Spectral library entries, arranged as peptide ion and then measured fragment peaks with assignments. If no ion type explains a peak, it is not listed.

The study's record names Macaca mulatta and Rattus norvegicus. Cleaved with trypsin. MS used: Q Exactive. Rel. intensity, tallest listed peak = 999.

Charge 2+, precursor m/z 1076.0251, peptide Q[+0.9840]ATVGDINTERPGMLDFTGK
BEGIN PEAKS
• [155.08,76] = internal PG
• [173.09,189] = a2
• [173.13,83] = internal TV-CO
• [186.12,65] = y2-H2O
• [201.09,228] = b2
• [201.12,83] = internal TV
• [204.13,521] = y2
• [284.12,569] = b3-H2O
• [302.13,426] = b3
• [305.18,569] = y3
• [373.17,92] = internal TVGD
• [383.19,346] = b4-H2O
• [452.25,698] = y4
• [555.24,211] = b6-H2O
• [567.28,283] = y5
• [573.25,71] = b6
• [668.33,78] = b7-H2O
• [680.36,94] = y6
• [789.90,230] = y14++
• [790.40,382] = y14++ iso1
• [875.92,218] = y16++
• [925.46,92] = y17++
• [965.47,419] = y9
• [975.98,189] = y18++
• [1067.02,480] = precursor-H2O++
• [1067.51,693] = precursor-NH3++
• [1121.57,302] = y10
• [1168.55,73] = b11-H2O
• [1186.57,315] = b11
• [1250.62,221] = y11
• [1351.67,274] = y12
• [1448.67,245] = y13-NH3
• [1465.71,617] = y13
• [1556.76,67] = a15
• [1578.80,360] = y14
• [1584.77,74] = b15
• [1585.76,80] = b15 iso1
• [1682.78,194] = b16-NH3
• [1693.80,187] = y15
• [1699.79,546] = b16
• [1732.85,92] = y16-H2O
• [1733.81,164] = y16-NH3
• [1750.83,999] = y16
• [1849.91,222] = y17
END PEAKS
ID confidence: 99%

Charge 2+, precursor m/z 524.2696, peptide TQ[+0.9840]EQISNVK
BEGIN PEAKS
• [74.06,242] = a1
• [84.04,225] = E-H2O immonium
• [84.08,911] = K-NH3 immonium
• [86.10,350] = L/I immonium
• [101.07,195] = Q immonium
• [102.05,216] = E immonium
• [129.10,940] = y1-H2O
• [130.09,191] = y1-NH3
• [147.11,437] = y1
• [202.08,97] = internal SN
• [203.10,999] = a2
• [213.09,121] = b2-H2O
• [231.10,713] = b2
• [240.10,129] = internal EQ-H2O
• [246.18,91] = y2
• [258.11,126] = internal EQ
• [342.13,63] = b3-H2O
• [360.14,78] = b3
• [360.22,112] = y3
• [447.25,561] = y4
• [560.34,301] = y5
• [671.37,146] = y6-NH3
• [688.40,198] = y6
• [799.43,117] = y7-H2O
• [817.44,555] = y7
END PEAKS
ID confidence: 99%